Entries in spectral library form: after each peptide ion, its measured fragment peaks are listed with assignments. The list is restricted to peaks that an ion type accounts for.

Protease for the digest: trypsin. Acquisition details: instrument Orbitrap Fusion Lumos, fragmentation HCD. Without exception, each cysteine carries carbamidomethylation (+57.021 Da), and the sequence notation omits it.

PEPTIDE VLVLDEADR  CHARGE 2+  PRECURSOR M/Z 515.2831
m/z 158.093 (I 13) <y1-NH3>
m/z 175.119 (I 74) <y1>
m/z 185.165 (I 89) <a2>
m/z 213.160 (I 70) <b2>
m/z 312.227 (I 11) <b3>
m/z 361.186 (I 9) <y3>
m/z 490.225 (I 23) <y4>
m/z 605.254 (I 47) <y5>
m/z 718.337 (I 71) <y6>
m/z 817.407 (I 100) <y7>
m/z 930.491 (I 14) <y8>
Chance of being right: 99%